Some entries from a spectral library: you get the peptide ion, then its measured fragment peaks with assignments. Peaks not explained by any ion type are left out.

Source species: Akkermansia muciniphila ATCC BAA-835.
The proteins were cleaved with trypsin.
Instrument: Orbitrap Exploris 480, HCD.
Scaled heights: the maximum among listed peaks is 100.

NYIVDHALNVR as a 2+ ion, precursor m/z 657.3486
110.071 18 immonium H
136.075 16 immonium Y
175.119 18 y1
250.118 72 a2
253.093 8 internal DH
278.113 61 b2
355.211 9 y6++
388.231 6 y3
391.197 42 b3
412.723 9 y7++
462.256 17 y8++
501.314 14 y4
518.799 28 y9++
572.352 28 y5
600.330 12 y10++
648.342 13 p-H2O++
648.839 19 p-NH3++
709.410 59 y6
807.408 4 y7-NH3
824.437 66 y7
906.482 4 y8-NH3
923.505 100 y8
1036.589 42 y9
Probability: 90%

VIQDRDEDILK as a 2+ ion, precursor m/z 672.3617
101.071 3 immonium Q
129.102 30 y1-H2O
130.086 18 y1-NH3
147.113 41 y1
185.165 19 a2
213.159 7 b2
242.187 4 y2-H2O
260.197 27 y2
373.279 13 y3
436.228 3 y7-NH3++
444.745 3 y7++
486.222 11 b8++
488.308 3 y4
566.286 4 y9++
617.351 4 y5
622.830 7 y10++
663.353 5 p-H2O++
663.850 8 p-NH3++
727.376 8 b6
828.425 2 a7
856.407 6 b7
888.483 4 y7
971.442 100 b8
1003.514 3 y8
1084.526 62 b9
1113.555 2 y9-H2O
1114.549 4 y9-NH3
1131.564 10 y9
1169.612 10 a10
1197.609 42 b10
Probability: 99%

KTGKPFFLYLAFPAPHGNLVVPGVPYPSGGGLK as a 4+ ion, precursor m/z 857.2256
110.071 3 immonium H
120.081 12 immonium F
129.102 18 y1-H2O
136.076 15 immonium Y
155.082 31 internal PG
226.155 13 internal KP
233.129 20 internal PY-CO
254.150 21 internal VPG
261.124 11 internal PY
308.173 4 y7++
415.267 10 b4
438.235 22 y9++
541.802 4 b9++
564.806 14 y12++
598.349 7 b10++
615.346 61 y7
618.336 4 internal PHGNLV
633.868 8 b11++
707.403 6 b12++
707.900 6 b12++ 13C
778.409 9 y8
806.449 5 b7
875.463 100 y9
919.535 5 b8
994.029 5 b18++
1007.049 6 y21++
1007.543 10 y21++ 13C
1031.546 6 y11
1050.580 14 b19++
1100.120 25 b20++
1128.606 35 y12
1149.649 32 b21++
1150.146 52 b21++ 13C
1195.681 3 b10
1226.688 9 b23++
1227.674 13 y13
1266.723 6 b11
1276.225 5 b24++
1276.717 11 b24++ 13C
1413.788 5 b12
Probability: 99%

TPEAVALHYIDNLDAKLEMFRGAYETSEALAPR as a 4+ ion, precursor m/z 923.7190
102.055 7 immonium E
110.071 14 immonium H
120.080 9 immonium F
136.076 8 immonium Y
171.113 30 a2
199.108 32 b2
227.102 13 internal PE
242.150 7 internal AVA
298.140 15 internal PEA
322.189 9 internal ALH
328.151 21 b3
343.209 8 y3
371.193 7 a4
397.209 8 internal PEAV
399.187 37 b4
410.223 14 b8++
456.293 9 y4
470.263 10 a5
480.248 8 b5-H2O
491.754 10 b9++
498.257 26 b5
527.329 16 y5
551.283 7 b6-H2O
569.293 22 b6
662.830 11 b12++
682.378 13 b7
714.036 16 y19+++
743.406 8 y7
776.886 11 b14++
784.400 9 y14++
819.440 10 b8
828.094 12 y22+++
844.449 10 y8
849.916 16 y15++
898.461 36 y32++++
898.709 83 y32++++ 13C
898.957 100 y32++++ 13C2
904.125 10 y24+++
914.439 37 y16++
919.215 13 p-H2O++++
919.466 38 p-NH3++++
919.717 49 p-NH3++++ 13C
958.479 20 y25+++
970.983 62 y17++
1004.168 50 y26+++
1035.035 22 y18++
1041.862 19 y27+++
1065.542 44 y28+++
1070.553 31 y19++
1098.563 24 y29+++
1122.245 20 y30+++
1122.576 46 y30+++ 13C
1128.067 36 y20++
1165.252 19 y31+++
1165.589 52 y31+++ 13C
1184.609 9 y21++
1210.612 9 b11
1241.619 11 y22++
1299.146 22 y23++
1355.687 22 y24++
1437.217 17 y25++
1552.762 7 b14
Probability: 98%